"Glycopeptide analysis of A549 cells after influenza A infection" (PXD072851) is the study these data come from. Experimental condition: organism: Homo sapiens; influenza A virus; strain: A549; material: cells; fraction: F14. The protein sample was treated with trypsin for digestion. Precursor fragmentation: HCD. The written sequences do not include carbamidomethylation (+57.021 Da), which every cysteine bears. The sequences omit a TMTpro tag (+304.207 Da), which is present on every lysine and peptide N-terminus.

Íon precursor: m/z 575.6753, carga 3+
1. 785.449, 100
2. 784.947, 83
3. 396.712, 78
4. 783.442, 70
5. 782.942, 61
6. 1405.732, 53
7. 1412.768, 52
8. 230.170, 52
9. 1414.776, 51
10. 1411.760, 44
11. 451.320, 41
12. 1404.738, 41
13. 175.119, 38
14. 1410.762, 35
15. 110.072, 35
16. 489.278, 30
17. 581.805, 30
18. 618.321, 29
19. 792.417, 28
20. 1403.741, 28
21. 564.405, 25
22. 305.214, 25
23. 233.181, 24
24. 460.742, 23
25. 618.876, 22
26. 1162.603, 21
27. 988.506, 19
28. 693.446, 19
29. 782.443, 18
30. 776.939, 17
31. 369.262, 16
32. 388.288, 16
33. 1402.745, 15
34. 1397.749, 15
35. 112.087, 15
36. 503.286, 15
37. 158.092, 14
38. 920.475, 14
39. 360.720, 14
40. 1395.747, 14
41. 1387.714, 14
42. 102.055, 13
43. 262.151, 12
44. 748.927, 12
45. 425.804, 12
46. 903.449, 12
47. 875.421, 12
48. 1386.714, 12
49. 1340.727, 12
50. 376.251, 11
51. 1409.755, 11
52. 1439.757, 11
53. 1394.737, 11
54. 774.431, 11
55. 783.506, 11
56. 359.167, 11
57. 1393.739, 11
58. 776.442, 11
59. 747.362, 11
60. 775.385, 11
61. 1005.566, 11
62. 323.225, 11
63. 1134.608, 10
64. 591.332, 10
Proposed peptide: KIQEELNSR
How sure: 90%
Elemental formula: C62[13C]14H131N17[15N]4O23 | Precursor error: -2.1 ppm | Share of listed intensity explained: 17% | Cleavages seen: 7 of 8 | Species: Homo sapiens | Neutral mass: 1724.004 Da | Order not shown by the fragments: L6-N7
Marked peaks:
- 102.055: imm E
- 112.087: imm R-NH3
- 158.092: y1-NH3+
- 175.119: y1+
- 262.151: y2+
- 305.214: cleaved tag
- 359.167: y3-NH3+
- 369.262: b1++
- 425.804: b2++
- 489.278: y4+
- 618.321: y5+
- 618.876: b5++
- 747.362: y6+
- 875.421: y7+
- 988.506: y8+